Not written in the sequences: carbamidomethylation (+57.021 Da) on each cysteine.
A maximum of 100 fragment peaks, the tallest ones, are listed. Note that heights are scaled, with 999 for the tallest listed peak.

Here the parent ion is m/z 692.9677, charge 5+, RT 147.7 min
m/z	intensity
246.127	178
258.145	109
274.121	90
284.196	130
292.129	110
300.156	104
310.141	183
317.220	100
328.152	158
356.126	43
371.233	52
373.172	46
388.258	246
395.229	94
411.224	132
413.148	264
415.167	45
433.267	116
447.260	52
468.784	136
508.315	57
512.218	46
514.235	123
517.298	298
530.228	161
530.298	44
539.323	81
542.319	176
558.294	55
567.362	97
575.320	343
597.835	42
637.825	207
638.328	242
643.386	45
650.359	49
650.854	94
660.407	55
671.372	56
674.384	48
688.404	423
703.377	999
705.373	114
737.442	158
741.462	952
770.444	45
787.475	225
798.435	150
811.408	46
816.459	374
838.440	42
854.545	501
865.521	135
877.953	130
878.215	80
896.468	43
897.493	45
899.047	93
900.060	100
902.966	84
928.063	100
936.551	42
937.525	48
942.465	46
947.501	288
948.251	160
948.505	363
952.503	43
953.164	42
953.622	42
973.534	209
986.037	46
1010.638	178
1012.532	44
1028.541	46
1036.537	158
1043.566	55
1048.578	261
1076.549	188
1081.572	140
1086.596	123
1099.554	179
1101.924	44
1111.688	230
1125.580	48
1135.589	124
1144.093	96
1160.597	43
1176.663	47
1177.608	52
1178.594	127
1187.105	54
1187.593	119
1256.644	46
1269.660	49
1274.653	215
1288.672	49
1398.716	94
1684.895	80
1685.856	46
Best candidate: LGLYNLVGEISDVGTTKP(+15.99)IAEPTEMLWEAGIK
Confidence in the match: fairly high
Modifications: oxidation on P18 | Chemical formula: C156H250N36O50S | Bond coverage: 12 of 31 | Protein: Amidohydrolase 3 domain-containing protein (NEMVEDRAFT_v1g237634, A7T0L2) | Residues: 11-42 | Protein's organism: Nematostella vectensis | Observed mass: 3459.802 Da | Residues the ladder does not order: L1-L3, N5-L6, V7-D12, V13-E21, P22-T23, G30-K32
Fragment annotation:
| m/z | ion |
|---|---|
| 258.15 | internal-VGT |
| 284.20 | b3+ |
| 300.16 | internal-GEI |
| 310.14 | internal-EPT-H2O |
| 317.22 | y3+ |
| 328.15 | internal-EPT |
| 371.23 | y4-NH3+ |
| 373.17 | internal-DVGT |
| 388.26 | y4+ |
| 411.22 | internal-IAEP |
| 447.26 | b4+ |
| 517.30 | y5+ |
| 637.83 | y11++ |
| 638.33 | y11++ 13C |
| 674.38 | b6+ |
| 703.38 | y6+ |
| 816.46 | y7+ |
| 947.50 | y8+ |
| 1076.55 | y9+ |
| 1256.64 | b12-H2O+ |
| 1274.65 | b12+ |

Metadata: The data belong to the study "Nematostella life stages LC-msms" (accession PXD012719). organism=Nematostella vectensis. Proteolysis: trypsin. Run on Q Exactive, fragmented with HCD.